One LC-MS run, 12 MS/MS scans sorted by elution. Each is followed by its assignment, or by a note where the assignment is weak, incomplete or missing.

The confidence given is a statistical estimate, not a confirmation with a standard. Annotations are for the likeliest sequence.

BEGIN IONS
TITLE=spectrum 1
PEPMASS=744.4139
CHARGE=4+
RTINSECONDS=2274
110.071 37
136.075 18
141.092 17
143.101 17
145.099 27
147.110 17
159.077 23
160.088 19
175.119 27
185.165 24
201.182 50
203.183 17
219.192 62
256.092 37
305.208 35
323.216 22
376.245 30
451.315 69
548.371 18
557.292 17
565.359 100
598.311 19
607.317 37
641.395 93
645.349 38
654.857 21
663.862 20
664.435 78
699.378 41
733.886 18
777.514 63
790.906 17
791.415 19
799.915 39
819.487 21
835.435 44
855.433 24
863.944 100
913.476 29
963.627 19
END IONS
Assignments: 110.07 = imm H, 159.08 = internal AS, 376.25 = b_1, 451.32 = y_1, 565.36 = y_2, 598.31 = b_8-H2O^2+, 607.32 = b_8^2+, 654.86 = b_9-H2O^2+, 663.86 = b_9^2+, 664.44 = y_3, 699.38 = b_10^2+, 733.89 = b_11-H2O^2+, 777.51 = y_4, 790.91 = b_12-H2O^2+, 799.92 = b_12^2+, 835.44 = b_13^2+, 855.43 = b_14-NH3^2+, 863.94 = b_14^2+, 913.48 = b_15^2+
Matches:
1. [+304.2054]-AIQTPC[+57.0215]HTIASNAGVNASVIVNK[+304.2054] selected as M+1 (confidence 0.90)
2. [+304.2054]-AIQTPC[+57.0215]HTIASNAGVN[+0.9840]ASVIVNK[+304.2054] (confidence 0.10)
Either deamidation, or the instrument picked a heavier isotope.
Modified residues: an iTRAQ 8-plex tag on the N-terminus, carbamidomethylation on C6 and an iTRAQ 8-plex tag on K23
Backbone bonds with an ion: 12 of 22

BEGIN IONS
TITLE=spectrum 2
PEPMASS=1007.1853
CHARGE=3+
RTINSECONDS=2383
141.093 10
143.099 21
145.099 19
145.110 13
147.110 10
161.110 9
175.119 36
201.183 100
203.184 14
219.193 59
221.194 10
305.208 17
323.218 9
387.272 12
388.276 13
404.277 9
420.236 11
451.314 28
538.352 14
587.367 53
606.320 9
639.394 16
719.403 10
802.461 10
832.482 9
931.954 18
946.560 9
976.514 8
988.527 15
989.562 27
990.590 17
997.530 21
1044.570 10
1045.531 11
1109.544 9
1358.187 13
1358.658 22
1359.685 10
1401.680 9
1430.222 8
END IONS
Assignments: 451.31 = y_1, 538.35 = y_2, 639.39 = y_3, 802.46 = y_4, 931.95 = b_13^2+, 1044.57 = y_6, 1045.53 = b_15^2+, 1109.54 = b_16^2+
Matches:
1. [+304.2054]-KNAESERDELQEELNQYTSK[+304.2054] (confidence 0.55)
2. K[+304.2054]NAESERDELQEELNQYTSK[+304.2054] (confidence 0.30)
The doubt is over which residue is modified.

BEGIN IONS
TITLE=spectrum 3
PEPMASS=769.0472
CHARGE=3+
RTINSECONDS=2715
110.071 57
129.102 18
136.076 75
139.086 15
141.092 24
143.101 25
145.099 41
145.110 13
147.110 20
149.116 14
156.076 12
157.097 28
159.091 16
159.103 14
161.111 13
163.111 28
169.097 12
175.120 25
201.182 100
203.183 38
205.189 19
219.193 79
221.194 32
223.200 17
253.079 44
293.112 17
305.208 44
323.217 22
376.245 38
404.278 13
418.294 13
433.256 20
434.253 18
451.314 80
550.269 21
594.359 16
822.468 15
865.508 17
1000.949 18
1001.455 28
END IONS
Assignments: 136.08 = imm Y, 376.25 = b_1, 433.26 = y_5^2+, 451.31 = y_1, 594.36 = b_3, 822.47 = b_5, 865.51 = y_5
Matches:
1. [+304.2054]-AFAVEFC[+57.0215]EC[+57.0215]PPGYK[+304.2054] and a sodium ion in place of a proton (+21.982 Da), position not fixed by the fragments (confidence 0.35)

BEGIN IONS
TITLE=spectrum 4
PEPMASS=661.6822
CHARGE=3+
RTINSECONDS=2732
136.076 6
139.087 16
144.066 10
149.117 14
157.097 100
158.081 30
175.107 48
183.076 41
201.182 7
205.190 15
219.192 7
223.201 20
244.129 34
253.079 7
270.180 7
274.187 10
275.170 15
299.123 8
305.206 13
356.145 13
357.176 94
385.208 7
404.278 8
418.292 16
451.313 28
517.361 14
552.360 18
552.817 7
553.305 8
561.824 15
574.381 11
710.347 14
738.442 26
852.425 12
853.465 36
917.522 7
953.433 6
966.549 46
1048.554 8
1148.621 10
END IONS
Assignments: 136.08 = imm Y, 274.19 = y_2, 418.29 = b_1, 517.36 = b_2, 574.38 = b_3, 710.35 = y_6, 917.52 = b_6, 953.43 = y_8
Matches:
1. [+304.2054]-LVGLN[+0.9840]DLN[+0.9840]QGTDYVR (confidence 0.40)
2. [+304.2054]-LVGLN[+0.9840]DLNQ[+0.9840]GTDYVR (confidence 0.25)
The doubt is over which residue is modified.

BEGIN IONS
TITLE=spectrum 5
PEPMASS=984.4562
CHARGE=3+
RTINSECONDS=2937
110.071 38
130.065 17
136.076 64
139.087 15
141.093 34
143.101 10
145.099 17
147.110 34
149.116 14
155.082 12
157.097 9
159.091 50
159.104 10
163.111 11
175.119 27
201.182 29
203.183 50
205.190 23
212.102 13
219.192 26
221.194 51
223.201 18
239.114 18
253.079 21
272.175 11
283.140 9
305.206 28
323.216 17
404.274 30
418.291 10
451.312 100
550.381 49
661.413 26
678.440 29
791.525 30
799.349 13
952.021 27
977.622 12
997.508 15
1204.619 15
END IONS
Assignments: 110.07 = imm H, 136.08 = imm Y, 155.08 = internal GP, 159.09 = imm W, 212.10 = internal GGP, 239.11 = b_2, 451.31 = y_1, 550.38 = y_2, 661.41 = y_3-NH3, 678.44 = y_3, 791.53 = y_4, 799.35 = b_7, 977.62 = y_5
Matches:
1. THYGGPWGM[+15.9949]NEDYATDYWLQVK[+304.2054] (confidence 0.80)
2. THYGGPWGMNEDYATDYW[+15.9949]LQVK[+304.2054] (confidence 0.05)
The doubt is over which residue is modified.

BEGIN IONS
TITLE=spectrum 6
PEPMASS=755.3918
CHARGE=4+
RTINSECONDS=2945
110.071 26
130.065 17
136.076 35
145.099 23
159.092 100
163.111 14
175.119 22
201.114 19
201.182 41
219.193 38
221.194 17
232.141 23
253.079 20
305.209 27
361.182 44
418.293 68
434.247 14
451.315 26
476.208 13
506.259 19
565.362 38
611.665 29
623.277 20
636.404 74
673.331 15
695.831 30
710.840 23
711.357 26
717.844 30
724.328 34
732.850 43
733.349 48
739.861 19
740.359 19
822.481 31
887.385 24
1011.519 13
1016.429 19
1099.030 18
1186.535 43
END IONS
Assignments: 110.07 = imm H, 136.08 = imm Y, 159.09 = imm W, 175.12 = y_1, 232.14 = y_2, 361.18 = y_3, 418.29 = b_1, 476.21 = y_4, 565.36 = b_2, 623.28 = y_5, 636.40 = b_3, 724.33 = y_6, 822.48 = b_4, 887.39 = y_7, 1016.43 = y_8, 1186.54 = y_10
Matches:
1. [+304.2054]-IFAWPHK[+304.2054]DNNGIEYTFDEGR selected as M+1 (confidence 0.55)
2. [+304.2054]-IFAWPHK[+304.2054]DNN[+0.9840]GIEYTFDEGR (confidence 0.30)
Either deamidation, or the instrument picked a heavier isotope.

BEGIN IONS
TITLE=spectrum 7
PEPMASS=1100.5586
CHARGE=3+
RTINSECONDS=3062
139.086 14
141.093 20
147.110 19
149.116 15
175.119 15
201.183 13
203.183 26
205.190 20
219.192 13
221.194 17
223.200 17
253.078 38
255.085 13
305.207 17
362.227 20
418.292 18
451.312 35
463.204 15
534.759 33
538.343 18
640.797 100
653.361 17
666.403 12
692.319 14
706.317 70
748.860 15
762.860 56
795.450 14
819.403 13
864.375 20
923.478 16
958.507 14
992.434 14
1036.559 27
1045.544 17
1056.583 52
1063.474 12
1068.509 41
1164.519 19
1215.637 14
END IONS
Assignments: 362.23 = b_1, 451.31 = y_1, 534.76 = b_7^2+, 538.34 = y_2, 640.80 = b_9^2+, 653.36 = b_4, 666.40 = y_3, 795.45 = y_4, 958.51 = y_5, 1045.54 = y_6, 1068.51 = b_7, 1215.64 = y_8
Matches:
1. [+304.2054]-GPGHWNDPDM[+15.9949]LIIGNFGLSYEQSK[+304.2054] (confidence 0.90)
Modified residues: an iTRAQ 8-plex tag on the N-terminus, oxidation on M10 and an iTRAQ 8-plex tag on K24
Precursor error: -0.1 ppm
Backbone bonds with an ion: 11 of 23

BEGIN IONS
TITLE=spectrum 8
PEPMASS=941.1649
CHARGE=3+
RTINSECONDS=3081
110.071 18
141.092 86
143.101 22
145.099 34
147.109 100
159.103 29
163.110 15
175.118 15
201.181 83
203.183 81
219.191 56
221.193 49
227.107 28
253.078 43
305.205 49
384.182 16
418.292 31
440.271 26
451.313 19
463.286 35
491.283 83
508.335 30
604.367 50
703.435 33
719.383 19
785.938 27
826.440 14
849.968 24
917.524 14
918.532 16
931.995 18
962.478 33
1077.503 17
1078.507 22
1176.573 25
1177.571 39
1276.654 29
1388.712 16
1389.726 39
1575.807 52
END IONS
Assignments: 418.29 = b_1, 451.31 = y_1, 508.34 = y_2, 719.38 = b_4, 1176.57 = b_16-H2O^2+
Matches:
1. [+304.2054]-LEGDLK[+304.2054]DMEGQLEMN[+0.9840]GK[+304.2054] selected as M+1 (confidence 0.45)

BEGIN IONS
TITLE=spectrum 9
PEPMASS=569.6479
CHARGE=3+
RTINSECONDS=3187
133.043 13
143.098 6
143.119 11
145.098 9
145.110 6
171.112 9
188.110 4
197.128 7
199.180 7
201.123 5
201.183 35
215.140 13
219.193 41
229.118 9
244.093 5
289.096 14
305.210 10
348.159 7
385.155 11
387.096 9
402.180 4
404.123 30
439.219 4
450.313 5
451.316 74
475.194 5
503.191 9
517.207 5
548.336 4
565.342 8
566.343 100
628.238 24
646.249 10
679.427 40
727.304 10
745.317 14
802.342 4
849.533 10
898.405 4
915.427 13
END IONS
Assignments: 133.04 = imm C(cam), 143.12 = internal LG-CO, 171.11 = internal LG, 201.12 = internal LD-CO, 215.14 = a_2, 229.12 = internal LD, 244.09 = internal QD, 289.10 = internal C[+57.0215]Q, 305.21 = whole tag, 385.16 = b_3-H2O, 402.18 = internal IC[+57.0215]Q, 404.12 = internal C[+57.0215]QD, 451.32 = y_1, 503.19 = internal C[+57.0215]QDV, 517.21 = internal IC[+57.0215]QD, 548.34 = y_2-H2O, 566.34 = y_2, 628.24 = b_5-H2O, 646.25 = b_5, 679.43 = y_3, 727.30 = b_6-H2O, 745.32 = b_6, 849.53 = y_5, 915.43 = b_8
Matches:
1. EIC[+57.0215]QDVLGLLDK[+304.2054] (confidence 0.99)
Modified residues: carbamidomethylation on C3 and an iTRAQ 8-plex tag on K12
Precursor error: -0.5 ppm
Backbone bonds with an ion: 7 of 11

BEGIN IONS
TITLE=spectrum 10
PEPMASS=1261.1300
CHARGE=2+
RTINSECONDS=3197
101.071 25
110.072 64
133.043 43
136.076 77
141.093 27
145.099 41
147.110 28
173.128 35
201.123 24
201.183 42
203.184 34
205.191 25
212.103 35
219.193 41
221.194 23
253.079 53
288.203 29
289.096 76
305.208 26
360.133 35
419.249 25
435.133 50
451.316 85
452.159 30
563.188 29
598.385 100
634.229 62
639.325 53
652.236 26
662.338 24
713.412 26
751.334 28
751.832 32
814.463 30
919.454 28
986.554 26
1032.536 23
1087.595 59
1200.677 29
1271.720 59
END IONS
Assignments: 101.07 = imm Q, 133.04 = imm C(cam), 136.08 = imm Y, 289.10 = internal C[+57.0215]Q, 360.13 = internal C[+57.0215]QA, 435.13 = b_3-H2O, 451.32 = y_1, 452.16 = internal YC[+57.0215]Q, 563.19 = b_4-H2O, 598.39 = y_2, 634.23 = b_5-H2O, 652.24 = b_5, 713.41 = y_3, 814.46 = y_4, 986.55 = y_6, 1087.60 = y_7, 1200.68 = y_8, 1271.72 = y_9
Matches:
1. EYC[+57.0215]QAAEGELVAITTATDFK[+304.2054] (confidence 0.90)
Modified residues: carbamidomethylation on C3 and an iTRAQ 8-plex tag on K20
Precursor error: +3.7 ppm
Backbone bonds with an ion: 9 of 19

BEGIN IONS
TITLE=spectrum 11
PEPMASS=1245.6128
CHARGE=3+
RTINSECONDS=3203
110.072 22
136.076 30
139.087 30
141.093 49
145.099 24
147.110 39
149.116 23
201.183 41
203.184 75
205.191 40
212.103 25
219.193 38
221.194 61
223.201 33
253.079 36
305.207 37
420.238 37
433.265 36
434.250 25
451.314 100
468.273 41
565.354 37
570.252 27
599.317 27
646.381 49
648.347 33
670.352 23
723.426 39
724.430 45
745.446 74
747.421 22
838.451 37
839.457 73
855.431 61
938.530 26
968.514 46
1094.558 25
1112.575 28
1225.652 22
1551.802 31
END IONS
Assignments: 136.08 = imm Y, 420.24 = y_4^2+, 451.31 = y_1, 468.27 = b_1, 570.25 = internal PGATEN, 599.32 = b_2, 670.35 = b_3, 724.43 = y_3, 839.46 = y_4, 855.43 = b_5, 938.53 = y_5, 968.51 = b_6, 1094.56 = b_8-H2O, 1112.58 = b_8, 1225.65 = b_9, 1551.80 = y_11
Matches:
1. [+304.2054]-YMAGQIGSILDC[+57.0215]PGATENPNSSDLVDC[+57.0215]LK[+304.2054] selected as M+1 (confidence 0.65)
2. [+304.2054]-YMAGQIGSILDC[+57.0215]PGATEN[+0.9840]PNSSDLVDC[+57.0215]LK[+304.2054] (confidence 0.20)
Either deamidation, or the instrument picked a heavier isotope.

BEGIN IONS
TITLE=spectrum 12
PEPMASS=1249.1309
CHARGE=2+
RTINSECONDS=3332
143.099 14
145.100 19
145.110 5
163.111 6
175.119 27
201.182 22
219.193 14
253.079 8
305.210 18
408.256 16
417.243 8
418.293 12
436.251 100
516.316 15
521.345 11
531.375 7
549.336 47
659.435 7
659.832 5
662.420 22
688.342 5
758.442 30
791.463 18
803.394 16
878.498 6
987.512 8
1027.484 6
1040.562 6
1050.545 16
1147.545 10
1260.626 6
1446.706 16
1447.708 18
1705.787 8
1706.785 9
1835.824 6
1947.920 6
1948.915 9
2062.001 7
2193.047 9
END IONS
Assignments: 175.12 = y_1, 408.26 = a_1, 417.24 = y_3, 436.25 = b_1, 516.32 = y_4, 521.35 = a_2, 549.34 = b_2, 662.42 = b_3, 758.44 = y_6, 791.46 = b_4, 878.50 = b_5, 987.51 = y_9, 1050.55 = b_7, 1147.55 = y_10, 1260.63 = y_11, 1446.71 = y_12, 1447.71 = y_12 isotope, 1705.79 = y_15, 1706.79 = y_15 isotope, 1947.92 = y_17, 1948.92 = y_17 isotope, 2062.00 = b_16-H2O
Matches:
1. [+304.2054]-MILESGDWLC[+57.0215]GGDIEVLER selected as M+1 (confidence 0.99)
Modified residues: an iTRAQ 8-plex tag on the N-terminus and carbamidomethylation on C10
Backbone bonds with an ion: 13 of 18

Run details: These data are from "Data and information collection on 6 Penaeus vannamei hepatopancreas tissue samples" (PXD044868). This one is from Penaeus vannamei. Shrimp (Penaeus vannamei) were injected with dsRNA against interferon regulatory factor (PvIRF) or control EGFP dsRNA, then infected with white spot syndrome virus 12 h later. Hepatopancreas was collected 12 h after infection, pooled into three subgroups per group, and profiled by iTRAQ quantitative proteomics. The sample: material: hepatopancreas; treatment: white spot syndrome virus infection; time: 12 h post infection. Peptides were produced with trypsin as the protease. Instrument = Q Exactive HF.